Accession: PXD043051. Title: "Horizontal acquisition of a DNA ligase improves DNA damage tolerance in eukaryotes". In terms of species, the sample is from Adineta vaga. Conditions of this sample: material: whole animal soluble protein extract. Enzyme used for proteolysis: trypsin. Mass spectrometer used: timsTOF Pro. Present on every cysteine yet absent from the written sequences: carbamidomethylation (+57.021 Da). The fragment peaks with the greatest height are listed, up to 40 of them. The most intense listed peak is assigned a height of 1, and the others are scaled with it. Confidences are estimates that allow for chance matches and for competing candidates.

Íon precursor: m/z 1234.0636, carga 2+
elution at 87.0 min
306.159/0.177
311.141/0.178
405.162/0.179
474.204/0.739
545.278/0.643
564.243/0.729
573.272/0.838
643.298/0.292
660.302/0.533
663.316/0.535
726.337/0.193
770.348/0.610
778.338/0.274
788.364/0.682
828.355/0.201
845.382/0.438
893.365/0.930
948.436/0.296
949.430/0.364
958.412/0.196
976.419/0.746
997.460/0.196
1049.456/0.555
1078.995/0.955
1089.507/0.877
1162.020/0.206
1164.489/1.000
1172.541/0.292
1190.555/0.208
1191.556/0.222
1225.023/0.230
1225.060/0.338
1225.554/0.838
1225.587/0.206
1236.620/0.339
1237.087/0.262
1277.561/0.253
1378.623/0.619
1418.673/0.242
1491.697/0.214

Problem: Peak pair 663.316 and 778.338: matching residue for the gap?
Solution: Observed 115.022, residue mass 115.027, matched to aspartate (D).

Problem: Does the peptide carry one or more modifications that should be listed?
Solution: The answer is no.

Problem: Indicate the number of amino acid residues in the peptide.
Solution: The peptide is 21 residues long.

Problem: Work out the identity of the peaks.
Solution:
- y10+, 1164.489
- y19++, 1078.995
- y7+, 893.365
- b9+, 1089.507
- b4+, 573.272
- prec-NH3++, 1225.554
- b8+, 976.419
- b3+, 474.204
- y4+, 564.243
- b6+, 788.364
- a4+, 545.278
- y12+, 1378.623
- b6-H2O+, 770.348
- y9+, 1049.456
- y5+, 663.316
- b5+, 660.302
- b7+, 845.382
- prec-H2O++, 1225.060
- b10-H2O+, 1172.541
- y6+, 778.338
- y11+, 1277.561
- b12+, 1418.673
- b10+ M+1, 1191.556
- y13+, 1491.697
- b10+, 1190.555
- b7-NH3+, 828.355
- b8-H2O+, 958.412
- y18++, 997.460
- b2+, 311.141
- y2+, 306.159

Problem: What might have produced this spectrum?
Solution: YFYVSQGMLTIDGVDDVEEMR (confidence 99%)

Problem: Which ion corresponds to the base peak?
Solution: The m/z 1164.489 peak is y10+, meaning the last 10 residues (DGVDDVEEMR), charge 1+.

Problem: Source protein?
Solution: Myosin heavy chain (EDS130_LOCUS12759, A0A814DMT6, Adineta ricciae), residues 454 to 474 (other genes whose proteins hold it: 2).

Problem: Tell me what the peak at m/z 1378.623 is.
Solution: Ion y12+ is the peak at m/z 1378.623: the last 12 residues (TIDGVDDVEEMR), charge 1+.

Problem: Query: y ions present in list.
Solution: y2, y4, y5, y6, y7, y9, y10, y11, y12, y13, y18 and y19.